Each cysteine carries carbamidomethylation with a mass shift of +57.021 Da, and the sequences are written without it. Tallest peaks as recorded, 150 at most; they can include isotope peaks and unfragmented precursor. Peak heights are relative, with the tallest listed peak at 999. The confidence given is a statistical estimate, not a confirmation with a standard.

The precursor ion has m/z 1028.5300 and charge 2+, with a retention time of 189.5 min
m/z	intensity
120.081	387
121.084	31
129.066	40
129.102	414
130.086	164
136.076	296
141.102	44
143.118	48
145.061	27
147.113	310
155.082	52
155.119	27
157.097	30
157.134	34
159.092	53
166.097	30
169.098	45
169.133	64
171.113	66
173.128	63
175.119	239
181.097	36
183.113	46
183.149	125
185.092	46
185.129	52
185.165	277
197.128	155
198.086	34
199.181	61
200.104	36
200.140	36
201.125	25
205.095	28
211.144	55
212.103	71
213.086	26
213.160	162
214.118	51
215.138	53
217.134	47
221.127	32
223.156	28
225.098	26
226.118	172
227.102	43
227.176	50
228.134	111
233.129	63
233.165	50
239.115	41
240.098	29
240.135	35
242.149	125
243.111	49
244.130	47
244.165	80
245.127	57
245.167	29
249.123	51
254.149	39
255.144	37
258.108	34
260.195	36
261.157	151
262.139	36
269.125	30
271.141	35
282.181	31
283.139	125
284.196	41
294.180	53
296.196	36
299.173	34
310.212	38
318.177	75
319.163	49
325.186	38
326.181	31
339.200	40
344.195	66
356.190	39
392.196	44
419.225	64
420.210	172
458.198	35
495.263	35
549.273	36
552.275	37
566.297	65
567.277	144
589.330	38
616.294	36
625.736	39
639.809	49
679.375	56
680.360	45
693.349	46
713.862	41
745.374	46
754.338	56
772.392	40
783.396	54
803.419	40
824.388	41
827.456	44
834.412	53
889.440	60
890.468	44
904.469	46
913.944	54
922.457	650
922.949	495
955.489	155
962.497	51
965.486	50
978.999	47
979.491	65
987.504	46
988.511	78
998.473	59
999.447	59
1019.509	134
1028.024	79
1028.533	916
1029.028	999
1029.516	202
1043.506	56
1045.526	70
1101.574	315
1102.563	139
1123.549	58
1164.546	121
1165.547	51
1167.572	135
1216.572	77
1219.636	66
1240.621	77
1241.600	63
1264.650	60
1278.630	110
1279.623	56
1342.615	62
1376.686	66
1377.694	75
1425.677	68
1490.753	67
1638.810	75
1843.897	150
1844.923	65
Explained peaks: y_1 = 147.113, y_2 = 261.157, y_3 = 318.177, y_4 = 419.225, y_5 = 566.297, y_6 = 679.375, y_8 = 955.489, y_10 = 1167.572, y_15 = 1843.897, y_15 2+ = 922.457, y_16 2+ = 978.999, b_2 = 213.160, b_3 = 310.212, b_9 = 1101.574, b_11 = 1377.694, b_12 = 1490.753, y_1-H2O = 129.102, y_1-NH3 = 130.086, y_2-NH3 = 244.130, y_5-NH3 = 549.273, y_15-NH3 2+ = 913.944, a_2 = 185.165, prec 2+ = 1028.533, int. PFF = 392.196, imm F = 120.081, imm F M+1 = 121.084, prec 2+ M+1 = 1029.028
Sequence: VLPFFERPDFQ[+0.9840]LFTGNK [90%]; else VLPFFERPDFQLFTGN[+0.9840]K [5%]
These differ only in where the modification sits.
Modifications: deamidation on Q11 | Elemental formula: C99H142N22O26 | Explained intensity: 43% | Cleavages seen: 11 of 16 | Source protein: ERO1-like protein alpha (ERO1A, Q96HE7) | Location: 318-334 | Neutral mass: 2055.045 Da | Order not fixed by the main ion series: F4-R7, P8-D9, F10-Q11

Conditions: Taxon: Homo sapiens. The sample: run type: fraction series; strain: HEK293; material: cells; dose: 250 µg peptide; fraction: 05. Digestion enzyme: trypsin. Fragmentation by HCD.